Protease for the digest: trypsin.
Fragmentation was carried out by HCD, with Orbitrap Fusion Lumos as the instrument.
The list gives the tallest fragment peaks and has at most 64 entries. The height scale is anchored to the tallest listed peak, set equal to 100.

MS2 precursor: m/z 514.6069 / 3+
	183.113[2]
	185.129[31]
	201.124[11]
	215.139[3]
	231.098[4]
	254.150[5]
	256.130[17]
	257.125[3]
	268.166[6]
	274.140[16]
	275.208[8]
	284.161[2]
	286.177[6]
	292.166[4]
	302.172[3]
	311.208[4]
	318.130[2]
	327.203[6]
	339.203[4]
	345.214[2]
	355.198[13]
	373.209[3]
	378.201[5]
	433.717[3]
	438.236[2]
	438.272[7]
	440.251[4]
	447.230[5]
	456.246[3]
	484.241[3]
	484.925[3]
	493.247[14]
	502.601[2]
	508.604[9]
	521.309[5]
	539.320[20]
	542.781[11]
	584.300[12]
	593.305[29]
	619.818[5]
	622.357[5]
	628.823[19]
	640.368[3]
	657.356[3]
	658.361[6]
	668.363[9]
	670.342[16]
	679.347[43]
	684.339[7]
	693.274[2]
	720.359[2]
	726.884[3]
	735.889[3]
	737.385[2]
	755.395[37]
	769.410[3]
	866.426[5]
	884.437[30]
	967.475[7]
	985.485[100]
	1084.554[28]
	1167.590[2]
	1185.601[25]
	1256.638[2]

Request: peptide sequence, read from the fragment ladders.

Precursor m/z 514.6069 at 3+ works out to 1540.799 Da neutral mass.

Reading the y ions from the C-terminus, with water plus a proton (19.018) as the start:
y2 275.208: +256.190 = possibly K + K
y3 438.272: +163.064 = Y
y4 539.320: +101.048 = T
y5 668.363: +129.043 = E
y6 755.395: +87.032 = S
y7 884.437: +129.042 = E
y8 985.485: +101.048 = T
y9 1084.554: +99.069 = V
y10 1185.601: +101.047 = T
y11 1256.638: +71.037 = A
MH+ exceeds the last y ion by 285.17, corresponding to residues not identified by this step

For the b series, read from the N-terminus and start from a proton (1.007):
b2 185.129: +184.122 = maybe A + L/I; order not shown
b3 286.177: +101.048 = T

So far the sequence reads [184.122]TATVTESETY[256.190], with masses in place of the unread parts.

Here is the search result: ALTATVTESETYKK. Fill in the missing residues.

184.122 = AL (calculated 184.121)
256.190 = KK (calculated 256.190)
The whole peptide comes to 1540.798 Da, against 1540.799 measured.

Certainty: 99%
Assignments: 275.21 y2, 438.27 y3, 539.32 y4, 668.36 y5, 755.40 y6, 378.20 y6 2+, 884.44 y7, 985.49 y8, 493.25 y8 2+, 1084.55 y9, 542.78 y9 2+, 1185.60 y10, 593.31 y10 2+, 1256.64 y11, 628.82 y11 2+, 679.35 y12 2+, 735.89 y13 2+, 185.13 b2, 286.18 b3, 521.31 y4-H2O, 737.39 y6-H2O, 866.43 y7-H2O, 433.72 y7-H2O 2+, 967.48 y8-H2O, 484.24 y8-H2O 2+, 1167.59 y10-H2O, 584.30 y10-H2O 2+, 619.82 y11-H2O 2+, 670.34 y12-H2O 2+, 726.88 y13-H2O 2+, 268.17 b3-H2O, 339.20 b4-H2O, 440.25 b5-H2O, 640.37 b7-H2O, 769.41 b8-H2O, 508.60 precursor-H2O 3+, 183.11 TV-H2O internal, 201.12 TV internal, 215.14 LT internal, 231.10 TE internal, 256.13 TAT-H2O internal, 274.14 TAT internal, 284.16 TVT-H2O internal, 292.17 YK internal, 302.17 TVT internal, 318.13 TES internal, 373.21 TATV internal